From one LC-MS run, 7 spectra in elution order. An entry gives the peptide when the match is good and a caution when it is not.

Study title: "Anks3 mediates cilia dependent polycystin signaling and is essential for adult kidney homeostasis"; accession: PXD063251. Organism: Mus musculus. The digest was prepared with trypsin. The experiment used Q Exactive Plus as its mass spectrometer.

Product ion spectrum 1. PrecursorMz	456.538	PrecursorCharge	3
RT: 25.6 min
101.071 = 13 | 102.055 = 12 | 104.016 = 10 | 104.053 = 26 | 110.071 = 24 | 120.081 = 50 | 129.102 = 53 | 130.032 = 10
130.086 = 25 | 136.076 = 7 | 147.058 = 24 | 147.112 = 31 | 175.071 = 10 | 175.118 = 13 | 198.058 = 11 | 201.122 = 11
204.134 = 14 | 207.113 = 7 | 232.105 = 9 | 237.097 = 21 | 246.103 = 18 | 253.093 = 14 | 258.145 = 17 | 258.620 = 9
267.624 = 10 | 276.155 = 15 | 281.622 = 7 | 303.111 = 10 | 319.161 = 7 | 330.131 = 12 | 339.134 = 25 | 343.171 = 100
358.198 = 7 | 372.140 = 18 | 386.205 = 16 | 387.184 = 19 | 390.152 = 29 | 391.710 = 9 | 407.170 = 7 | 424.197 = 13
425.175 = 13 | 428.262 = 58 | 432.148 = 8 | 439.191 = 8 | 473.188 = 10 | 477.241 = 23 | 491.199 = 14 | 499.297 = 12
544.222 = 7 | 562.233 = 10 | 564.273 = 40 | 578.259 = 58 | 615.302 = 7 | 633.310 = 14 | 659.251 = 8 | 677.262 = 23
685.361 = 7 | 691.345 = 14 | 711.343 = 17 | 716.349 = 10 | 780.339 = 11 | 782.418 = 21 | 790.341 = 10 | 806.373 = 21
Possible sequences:
  DHHTADLC[Propionamide]QEK [0.75]
  something else [0.25]
Annotation:
y4	578.259
y1-H2O	129.102
y1	147.112
b3	390.152
b6^2	339.134
y1-NH3	130.086
imm H	110.071
b6	677.262
b4-H2O^2	237.097
y6	806.373
y3-NH3	387.184
b3-H2O	372.140
b4^2	246.103
y2-H2O	258.145
y3-H2O	386.205
y2	276.155
y5	691.345
b2	253.093
b4	491.199
int HTAD	425.175
imm Q	101.071
imm E	102.055
b6-H2O^2	330.131
b4-H2O	473.188
b7	790.341
b5	562.233
b6-H2O	659.251
b5^2	281.622
b5-H2O	544.222

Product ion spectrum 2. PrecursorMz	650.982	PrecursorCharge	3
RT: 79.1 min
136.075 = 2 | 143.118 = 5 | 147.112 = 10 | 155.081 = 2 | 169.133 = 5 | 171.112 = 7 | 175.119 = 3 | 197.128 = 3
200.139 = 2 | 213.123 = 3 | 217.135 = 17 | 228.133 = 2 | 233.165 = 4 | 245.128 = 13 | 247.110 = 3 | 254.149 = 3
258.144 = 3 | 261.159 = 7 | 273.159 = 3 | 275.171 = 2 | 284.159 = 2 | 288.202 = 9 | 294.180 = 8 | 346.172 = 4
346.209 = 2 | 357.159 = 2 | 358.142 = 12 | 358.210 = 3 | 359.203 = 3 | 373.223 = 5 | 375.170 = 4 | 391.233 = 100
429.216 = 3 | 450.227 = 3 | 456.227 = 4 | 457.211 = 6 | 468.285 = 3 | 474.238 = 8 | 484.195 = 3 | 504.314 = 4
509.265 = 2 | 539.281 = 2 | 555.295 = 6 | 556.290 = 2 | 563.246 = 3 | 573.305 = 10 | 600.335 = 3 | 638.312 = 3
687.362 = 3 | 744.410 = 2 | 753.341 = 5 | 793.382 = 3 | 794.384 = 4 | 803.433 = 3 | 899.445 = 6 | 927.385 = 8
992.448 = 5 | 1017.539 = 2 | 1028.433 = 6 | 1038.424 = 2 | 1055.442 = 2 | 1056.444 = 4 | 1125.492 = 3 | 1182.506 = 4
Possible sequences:
  QVM[Oxidation]VVPVGPTC[Propionamide]DEYAQK [0.90]
PTMs: oxidation on M3 and propionamide on C11; Backbone bonds with an ion: 13 of 16; Order not shown by the fragments: Q1-V2, P6-V7, E13-Y14
Annotation:
b3-NH3	358.142
y1	147.112
b5	573.305
y7	927.385
b4	474.238
b5-H2O	555.295
y8	1028.433
b4-NH3	457.211
y6	753.341
b4-H2O	456.227
y10	1182.506
b3	375.170
y9^2	563.246
int PVG	254.149
y5	638.312
y9	1125.492
y2-NH3	258.144
imm Y	136.075
a2	200.139
b2	228.133
y3	346.209
b3-H2O	357.159
y2	275.171

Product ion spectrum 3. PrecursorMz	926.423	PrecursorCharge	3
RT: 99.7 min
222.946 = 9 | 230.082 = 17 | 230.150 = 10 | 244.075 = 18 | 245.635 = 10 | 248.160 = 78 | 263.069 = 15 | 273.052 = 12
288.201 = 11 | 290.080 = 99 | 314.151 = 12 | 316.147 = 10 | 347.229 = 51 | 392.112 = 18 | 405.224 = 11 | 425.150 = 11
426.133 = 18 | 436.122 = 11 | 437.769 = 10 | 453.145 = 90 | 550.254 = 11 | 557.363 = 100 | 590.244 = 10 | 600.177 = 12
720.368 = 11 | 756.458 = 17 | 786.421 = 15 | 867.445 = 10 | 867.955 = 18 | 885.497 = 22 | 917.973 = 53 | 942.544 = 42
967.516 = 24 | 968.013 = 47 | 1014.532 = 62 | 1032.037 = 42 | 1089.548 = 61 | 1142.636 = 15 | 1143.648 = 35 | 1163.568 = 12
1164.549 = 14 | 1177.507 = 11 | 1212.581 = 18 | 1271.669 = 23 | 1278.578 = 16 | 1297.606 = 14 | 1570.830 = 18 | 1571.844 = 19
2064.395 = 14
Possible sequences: not identified

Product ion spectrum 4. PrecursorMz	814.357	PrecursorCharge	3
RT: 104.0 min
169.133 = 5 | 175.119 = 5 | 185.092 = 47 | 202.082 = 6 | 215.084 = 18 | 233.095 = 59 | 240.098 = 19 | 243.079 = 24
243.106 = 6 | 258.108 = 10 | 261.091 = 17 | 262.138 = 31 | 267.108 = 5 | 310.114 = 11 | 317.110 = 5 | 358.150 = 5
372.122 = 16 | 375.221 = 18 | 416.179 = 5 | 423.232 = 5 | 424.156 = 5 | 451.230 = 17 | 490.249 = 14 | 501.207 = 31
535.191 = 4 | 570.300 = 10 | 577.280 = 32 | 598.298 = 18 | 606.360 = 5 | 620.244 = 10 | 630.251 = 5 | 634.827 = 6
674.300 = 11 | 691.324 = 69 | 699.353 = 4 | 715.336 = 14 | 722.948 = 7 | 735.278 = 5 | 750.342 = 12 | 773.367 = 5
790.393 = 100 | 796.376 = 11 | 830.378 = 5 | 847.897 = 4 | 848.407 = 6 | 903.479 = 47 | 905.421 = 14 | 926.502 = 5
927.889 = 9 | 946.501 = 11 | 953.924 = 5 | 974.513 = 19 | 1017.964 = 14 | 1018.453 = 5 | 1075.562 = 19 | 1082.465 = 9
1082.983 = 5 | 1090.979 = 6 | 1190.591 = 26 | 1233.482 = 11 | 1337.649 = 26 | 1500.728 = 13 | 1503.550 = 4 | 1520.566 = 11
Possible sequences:
  EMEQNN[Deamidated]GHYFDTAIVNSDLDK [0.95]
PTMs: deamidation on N6; Backbone bonds with an ion: 15 of 20; Order not shown by the fragments: E1-M2, E3-N5, G7-H8, D20-K21
Annotation:
y7	790.393
y6	691.324
a2	233.095
y8	903.479
y5	577.280
y2	262.138
y11	1190.591
y12	1337.649
b2-H2O	243.079
int EQ-H2O	240.098
y9	974.513
y10	1075.562
y3	375.221
b2	261.091
b3-H2O	372.122
y16^2	905.421
y4	490.249
y18-NH3^2	1017.964
y13	1500.728
y6-NH3	674.300
b13-H2O	1520.566
int N[Deamidated]GH	310.114
b10-H2O	1233.482
int EQ	258.108
y19-NH3^2	1082.465
int QN	243.106
int NS	202.082
y19^2	1090.979
int NN[Deamidated]GH	424.156
int VNSD	416.179
int NSD	317.110
y17-NH3^2	953.924
y7-NH3	773.367
int GHY	358.150
y15^2	847.897

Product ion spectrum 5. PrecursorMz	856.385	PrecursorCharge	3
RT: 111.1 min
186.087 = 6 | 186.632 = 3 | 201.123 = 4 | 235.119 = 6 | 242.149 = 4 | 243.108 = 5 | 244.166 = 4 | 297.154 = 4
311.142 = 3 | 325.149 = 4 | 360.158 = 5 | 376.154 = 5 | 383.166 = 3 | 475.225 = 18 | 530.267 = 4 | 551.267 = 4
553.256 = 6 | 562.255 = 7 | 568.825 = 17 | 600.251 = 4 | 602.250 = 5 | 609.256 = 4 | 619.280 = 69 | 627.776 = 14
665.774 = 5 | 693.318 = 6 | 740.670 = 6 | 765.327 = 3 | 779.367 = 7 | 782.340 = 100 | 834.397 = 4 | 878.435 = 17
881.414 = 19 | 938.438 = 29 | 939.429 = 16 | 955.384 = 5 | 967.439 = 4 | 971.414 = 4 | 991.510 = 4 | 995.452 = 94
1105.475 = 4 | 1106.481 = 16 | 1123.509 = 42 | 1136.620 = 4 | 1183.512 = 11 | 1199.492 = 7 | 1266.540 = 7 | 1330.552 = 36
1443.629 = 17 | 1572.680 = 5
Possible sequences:
  LDMMPHLETDM[Oxidation]IQGGVYGSGGGER picked at isotope +1 [0.65]
  LDMM[Oxidation]PHLETDMIQGGVYGSGGGER picked at isotope +1 [0.15]
  LDM[Oxidation]MPHLETDMIQGGVYGSGGGER picked at isotope +1 [0.15]
Same sequence; the site is what is uncertain.
Annotation for the first candidate:
y8	782.340
y11	995.452
y7	619.280
y12	1123.509
b11	1330.552
y10	938.438
y9	881.414
y5	475.225
b12	1443.629
y12-NH3	1106.481
b10	1183.512
y6	562.255
b11-CH4SO	1266.540
int PHLETD	693.318
int PH	235.119
y12-H2O^2	553.256
int QG	186.087
y7-NH3	602.250
b11^2	665.774
int QGG	243.108
int DM[Oxidation]I	376.154
b3	360.158
a2	201.123
int IQ	242.149
b8	967.439
y8-NH3	765.327
y8-NH3^2	383.166

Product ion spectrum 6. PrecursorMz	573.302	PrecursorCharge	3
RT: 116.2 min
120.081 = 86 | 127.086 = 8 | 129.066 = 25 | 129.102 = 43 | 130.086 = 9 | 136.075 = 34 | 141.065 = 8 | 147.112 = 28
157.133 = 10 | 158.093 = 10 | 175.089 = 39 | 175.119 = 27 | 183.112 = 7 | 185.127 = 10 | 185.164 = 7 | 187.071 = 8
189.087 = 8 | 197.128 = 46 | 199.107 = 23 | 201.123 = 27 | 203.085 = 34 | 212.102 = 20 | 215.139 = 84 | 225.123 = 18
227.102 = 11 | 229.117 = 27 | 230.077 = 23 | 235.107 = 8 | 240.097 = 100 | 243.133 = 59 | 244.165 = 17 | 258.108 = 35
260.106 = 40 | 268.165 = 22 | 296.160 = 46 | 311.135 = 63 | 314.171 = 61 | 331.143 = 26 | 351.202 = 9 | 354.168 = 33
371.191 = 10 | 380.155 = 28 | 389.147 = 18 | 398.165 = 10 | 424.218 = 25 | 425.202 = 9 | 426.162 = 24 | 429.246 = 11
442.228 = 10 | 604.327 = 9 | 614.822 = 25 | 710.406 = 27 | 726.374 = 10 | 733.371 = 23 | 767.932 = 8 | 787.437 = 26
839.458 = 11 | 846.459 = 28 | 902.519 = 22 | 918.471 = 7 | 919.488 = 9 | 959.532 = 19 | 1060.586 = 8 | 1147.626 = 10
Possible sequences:
  ELDNVSTLLEEAEKK [0.99]
PTMs: none; Backbone bonds with an ion: 8 of 14; Order not shown by the fragments: E1-L2, D3-V5, E11-K14
Annotation:
a2	215.139
b2	243.133
y1-H2O	129.102
y7	846.459
y1	147.112
y6	733.371
y8	959.532
b2-H2O	225.123
y10	1147.626
y1-NH3	130.086
y5	604.327
y9	1060.586

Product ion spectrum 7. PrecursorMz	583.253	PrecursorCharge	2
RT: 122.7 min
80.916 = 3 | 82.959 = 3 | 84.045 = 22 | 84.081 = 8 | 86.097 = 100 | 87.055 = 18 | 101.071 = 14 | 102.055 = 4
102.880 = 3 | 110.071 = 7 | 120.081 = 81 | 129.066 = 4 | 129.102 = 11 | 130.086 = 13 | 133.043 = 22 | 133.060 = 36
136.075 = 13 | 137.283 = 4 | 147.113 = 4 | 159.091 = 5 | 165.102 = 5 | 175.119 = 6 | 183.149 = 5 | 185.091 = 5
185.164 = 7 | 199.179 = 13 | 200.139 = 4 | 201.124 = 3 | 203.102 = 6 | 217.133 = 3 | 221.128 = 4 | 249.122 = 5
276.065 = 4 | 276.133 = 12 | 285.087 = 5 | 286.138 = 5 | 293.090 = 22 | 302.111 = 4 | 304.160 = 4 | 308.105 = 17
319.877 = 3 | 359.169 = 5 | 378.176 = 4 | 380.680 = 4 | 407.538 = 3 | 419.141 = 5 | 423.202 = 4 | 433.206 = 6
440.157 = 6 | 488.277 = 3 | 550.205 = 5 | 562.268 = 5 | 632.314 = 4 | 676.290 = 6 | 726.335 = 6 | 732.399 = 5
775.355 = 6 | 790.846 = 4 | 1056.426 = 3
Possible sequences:
  TTTFFQFC[Carbamidomethyl]N [0.98]
PTMs: carbamidomethylation on C8; Backbone bonds with an ion: 4 of 8; Order not shown by the fragments: T3-Q6
Annotation:
imm F	120.081
y1	133.060
imm C(cam)	133.043
y2	293.090
imm Q-NH3	84.045
imm N	87.055
imm Q	101.071
y3	440.157
b4-H2O	433.206
b2	203.102
b6	726.335
b3-H2O	286.138
y4-H2O	550.205
b2-H2O	185.091
y2-NH3	276.065
int FFQ	423.202